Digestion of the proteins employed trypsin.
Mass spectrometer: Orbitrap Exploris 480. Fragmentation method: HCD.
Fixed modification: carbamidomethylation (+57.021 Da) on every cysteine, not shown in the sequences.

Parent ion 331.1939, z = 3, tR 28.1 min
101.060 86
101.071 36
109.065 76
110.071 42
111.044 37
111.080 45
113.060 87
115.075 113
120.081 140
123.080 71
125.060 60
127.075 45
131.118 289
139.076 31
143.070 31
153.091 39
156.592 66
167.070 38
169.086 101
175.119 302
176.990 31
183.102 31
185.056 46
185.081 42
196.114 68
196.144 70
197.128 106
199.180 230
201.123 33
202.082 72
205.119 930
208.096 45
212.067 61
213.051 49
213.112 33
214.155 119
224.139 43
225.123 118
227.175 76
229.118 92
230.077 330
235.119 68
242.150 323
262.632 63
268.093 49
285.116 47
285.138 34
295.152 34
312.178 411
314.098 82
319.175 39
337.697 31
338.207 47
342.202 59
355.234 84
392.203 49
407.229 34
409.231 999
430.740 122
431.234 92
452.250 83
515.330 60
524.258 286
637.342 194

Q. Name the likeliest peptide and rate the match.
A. LQLLDPHR
Est. probability: 99%

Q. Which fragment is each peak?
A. 175.119 = y1 | 312.178 = y2 | 156.592 = y2 2+ | 409.231 = y3 | 205.119 = y3 2+ | 524.258 = y4 | 262.632 = y4 2+ | 637.342 = y5 | 319.175 = y5 2+ | 242.150 = b2 | 355.234 = b3 | 295.152 = y2-NH3 | 392.203 = y3-NH3 | 430.740 = y7-H2O 2+ | 431.234 = y7-NH3 2+ | 224.139 = b2-H2O | 225.123 = b2-NH3 | 338.207 = b3-NH3 | 214.155 = a2 | 199.180 = LL-CO internal | 201.123 = LD-CO internal | 227.175 = LL internal | 229.118 = LD internal | 235.119 = PH internal | 342.202 = LLD internal | 101.071 = imm Q | 110.071 = imm H

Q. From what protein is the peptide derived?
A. UDP-N-acetylglucosamine 1-carboxyvinyltransferase (C0Q91_04865, A0AB37XI62, Streptomyces albidoflavus), residues 433 to 440; it is shared, with other genes numbering 1.

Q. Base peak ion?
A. Peak at m/z 409.231, assigned y3: the last 3 residues (PHR), charge 1+.